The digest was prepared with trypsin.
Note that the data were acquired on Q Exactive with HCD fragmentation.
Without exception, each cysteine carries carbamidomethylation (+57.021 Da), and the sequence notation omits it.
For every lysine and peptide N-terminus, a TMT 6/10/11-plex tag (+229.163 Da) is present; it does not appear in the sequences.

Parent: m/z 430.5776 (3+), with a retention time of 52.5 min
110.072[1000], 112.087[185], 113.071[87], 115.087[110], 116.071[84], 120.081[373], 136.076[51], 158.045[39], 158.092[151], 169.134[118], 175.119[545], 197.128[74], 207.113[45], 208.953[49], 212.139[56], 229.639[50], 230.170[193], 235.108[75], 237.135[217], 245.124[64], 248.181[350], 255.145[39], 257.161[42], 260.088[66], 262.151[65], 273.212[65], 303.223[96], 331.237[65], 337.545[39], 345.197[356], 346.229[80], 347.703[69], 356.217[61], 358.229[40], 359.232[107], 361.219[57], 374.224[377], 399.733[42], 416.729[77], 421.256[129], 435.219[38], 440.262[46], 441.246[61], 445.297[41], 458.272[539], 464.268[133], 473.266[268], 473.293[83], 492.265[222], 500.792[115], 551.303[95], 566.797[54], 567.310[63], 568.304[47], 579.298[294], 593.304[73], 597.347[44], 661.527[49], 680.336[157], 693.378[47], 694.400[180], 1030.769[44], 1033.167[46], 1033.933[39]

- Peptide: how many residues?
  9 amino acid residues.

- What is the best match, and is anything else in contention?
  DFSPRPVSR
Confidence: 99%

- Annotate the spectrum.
  112.09: imm(R-17); 120.08: imm(F); 158.09: y1-17; 169.13: int PV-28; 175.12: y1; 197.13: int PV; 207.11: int FS-28; 229.64: y4^2+; 230.17: whole tag; 235.11: int FS; 245.12: y2-17; 262.15: y2; 345.20: b1; 347.70: y6-17^2+; 356.22: y6^2+; 361.22: y3; 399.73: y7^2+; 416.73: b5^2+; 440.26: y4-18; 441.25: y4-17; 458.27: y4; 464.27: a2; 473.27: y8^2+; 492.27: b2; 551.30: a3; 579.30: b3; 597.35: y5-17; 694.40: y6-17

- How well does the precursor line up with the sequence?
  We calculate m/z 430.5770, so the error is +1.5 ppm.

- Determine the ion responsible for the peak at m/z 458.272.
  The identity of the m/z 458.272 peak is y4: the last 4 residues (PVSR), charge 1+.

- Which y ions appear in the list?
  y1, y2, y3, y4, y6, y7 and y8.

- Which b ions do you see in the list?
  b1, b2, b3 and b5.